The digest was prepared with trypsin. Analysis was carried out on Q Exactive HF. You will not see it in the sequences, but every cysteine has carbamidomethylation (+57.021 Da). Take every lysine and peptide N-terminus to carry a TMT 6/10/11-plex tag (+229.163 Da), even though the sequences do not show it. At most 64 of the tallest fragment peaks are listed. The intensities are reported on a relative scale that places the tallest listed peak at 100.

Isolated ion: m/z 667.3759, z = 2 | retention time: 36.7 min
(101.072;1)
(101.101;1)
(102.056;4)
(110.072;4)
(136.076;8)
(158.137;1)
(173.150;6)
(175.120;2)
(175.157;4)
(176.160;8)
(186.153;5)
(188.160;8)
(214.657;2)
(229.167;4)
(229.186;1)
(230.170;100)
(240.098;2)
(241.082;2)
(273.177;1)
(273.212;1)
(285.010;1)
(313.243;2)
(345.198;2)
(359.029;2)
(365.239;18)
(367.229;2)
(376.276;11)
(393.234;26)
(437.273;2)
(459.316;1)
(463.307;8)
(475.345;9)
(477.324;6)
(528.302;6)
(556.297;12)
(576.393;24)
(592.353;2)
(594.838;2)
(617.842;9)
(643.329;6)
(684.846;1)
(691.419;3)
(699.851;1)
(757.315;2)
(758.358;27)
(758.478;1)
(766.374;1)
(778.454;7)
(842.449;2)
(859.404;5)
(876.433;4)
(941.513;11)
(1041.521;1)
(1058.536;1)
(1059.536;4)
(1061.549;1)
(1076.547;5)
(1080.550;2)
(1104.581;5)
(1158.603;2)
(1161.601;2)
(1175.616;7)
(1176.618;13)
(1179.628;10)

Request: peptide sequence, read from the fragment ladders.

The precursor, m/z 667.3759 with charge state 2+, has neutral mass 1332.737 Da.

y ladder (C-terminus first), start = water + proton (19.018):
y2 475.345: +456.327 = maybe K(+229.16) + V; order not shown
y3 576.393: +101.048 = T
y4 691.419: +115.026 = D
y5 778.454: +87.035 = S
y6 941.513: +163.059 = Y
The whole peptide (MH+) lies 392.23 above the last y ion, matching Y with the terminal +229.16

b ions, from the N-terminus, starting at a proton (1.007):
b1 393.234: +392.227 = Y with the terminal +229.16
b2 556.297: +163.063 = Y
b3 643.329: +87.032 = S
b4 758.358: +115.029 = D
b5 859.404: +101.046 = T
Between the last b ion and the whole peptide (MH+ - H2O): 456.33 = maybe K(+229.16) + V; order not shown

The steps fix YYSDT{456.327}, where a mass stands for residues that they leave open.

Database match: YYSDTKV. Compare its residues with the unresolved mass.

The gap of 456.327 is K[+229.1629]V, calculated 456.326.
Whole peptide: calculated 1332.733 Da, measured 1332.737.

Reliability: 99%
Labelled peaks: 136.076 = imm Y | 230.170 = whole tag | 365.239 = a1 | 393.234 = b1 | 475.345 = y2 | 528.302 = a2 | 556.297 = b2 | 576.393 = y3 | 643.329 = b3 | 691.419 = y4 | 758.358 = b4 | 778.454 = y5 | 859.404 = b5 | 941.513 = y6